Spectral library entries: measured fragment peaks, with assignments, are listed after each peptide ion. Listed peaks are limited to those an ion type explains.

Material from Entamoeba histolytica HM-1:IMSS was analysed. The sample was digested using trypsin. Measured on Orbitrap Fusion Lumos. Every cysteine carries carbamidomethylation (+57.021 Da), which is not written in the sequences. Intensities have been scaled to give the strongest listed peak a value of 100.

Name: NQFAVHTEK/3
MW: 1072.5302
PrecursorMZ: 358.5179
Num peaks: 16
120.081 100 immonium F
129.102 56 y1-H2O
130.086 38 y1-NH3
147.113 51 y1
226.082 9 b2-NH3
243.109 10 b2
257.635 38 y4(2+)
307.168 38 y5(2+)
342.687 78 y6(2+)
377.204 35 y3
416.221 17 y7(2+)
471.740 9 y8-NH3(2+)
496.252 18 y4-H2O
514.261 58 y4
613.331 21 y5
684.368 20 y6
Reliability: 99%

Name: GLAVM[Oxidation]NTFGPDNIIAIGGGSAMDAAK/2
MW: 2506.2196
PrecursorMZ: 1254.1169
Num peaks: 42
242.150 18 b3
247.112 5 VM[Oxidation] internal
262.085 6 M[Oxidation]N internal
289.187 8 y3
313.222 3 a4
318.149 4 AVM[Oxidation] internal
341.218 5 b4
345.123 4 M[Oxidation]NT-H2O internal
363.133 7 M[Oxidation]NT internal
404.214 10 y4
424.255 3 b5-CH4SO
460.261 4 a5
488.253 4 b5
535.253 7 y5
538.298 3 b6-CH4SO
602.301 4 b6
606.292 8 y6
624.336 5 PDNIIA internal
685.334 4 b7-H2O
686.323 6 b7-NH3
693.326 3 y7
703.343 8 b7
750.346 9 y8
807.366 14 y9
832.405 5 b8-H2O
833.388 5 b8-NH3
846.374 4 y10-H2O
850.412 3 b8
864.387 100 y10
907.427 3 b9
977.470 33 y11
1048.508 63 y12
1161.593 27 y13
1274.679 8 y14
1388.718 11 y15
1583.776 3 y17-NH3
1600.804 21 y17
1639.803 4 y18-H2O
1657.822 41 y18
1804.893 16 y19
1905.928 7 y20
2002.950 3 y21-NH3
Reliability: 99%

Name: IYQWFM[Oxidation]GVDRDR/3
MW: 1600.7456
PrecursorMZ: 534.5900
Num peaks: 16
159.091 25 immonium W
175.119 100 y1
249.160 99 a2
277.154 17 b2
290.146 18 y2
474.238 26 y8-CH4SO(2+)
506.237 20 y8(2+)
567.277 62 y9-CH4SO(2+)
599.277 55 y9(2+)
631.306 85 y10-CH4SO(2+)
654.299 17 y10-H2O(2+)
654.795 36 y10-NH3(2+)
663.306 59 y10(2+)
700.332 17 y6-NH3
712.837 69 y11-CH4SO(2+)
744.838 50 y11(2+)
Reliability: 99%

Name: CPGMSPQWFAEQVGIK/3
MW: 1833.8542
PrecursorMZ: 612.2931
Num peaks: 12
159.092 100 immonium W
317.219 15 y3
416.286 12 y4
515.175 12 b5-H2O
533.185 35 b5
544.348 8 y5
673.387 19 y6
744.424 53 y7
758.295 36 b7
891.494 31 y8
944.374 9 b8
1077.577 16 y9
Reliability: 99%

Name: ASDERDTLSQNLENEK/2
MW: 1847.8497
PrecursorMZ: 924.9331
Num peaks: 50
216.098 10 SQ internal
244.093 14 EN internal
258.145 21 y2-H2O
276.155 32 y2
373.172 28 y3-NH3
390.198 61 y3
501.230 14 y4-H2O
519.242 35 y4
552.252 8 b10(2+)
559.247 9 b5
600.762 6 b11-NH3(2+)
609.272 20 b11(2+)
632.324 16 y5
665.814 12 b12(2+)
674.273 13 b6
723.861 18 y12(2+)
730.335 9 b13(2+)
746.366 18 y6
775.320 9 b7
779.377 9 y13-H2O(2+)
779.874 16 y13-NH3(2+)
788.383 100 y13(2+)
843.365 6 b15-NH3(2+)
845.899 6 y14(2+)
851.882 11 b15(2+)
857.396 6 y7-NH3
860.408 9 a8
870.392 6 b8-H2O
874.426 6 y7
888.406 46 b8
915.927 39 parent-H2O(2+)
916.421 77 parent-NH3(2+)
957.424 9 b9-H2O
961.458 25 y8
975.436 23 b9
1057.520 6 y9-NH3
1074.545 6 y9
1075.506 7 a10
1103.494 45 b10
1175.595 9 y10
1189.538 8 a11
1217.539 47 b11
1290.615 6 y11
1302.627 32 a12
1330.619 39 b12
1431.674 21 a13
1459.666 65 b13
1573.703 32 b14
1674.752 10 a15
1702.749 24 b15
Reliability: 99%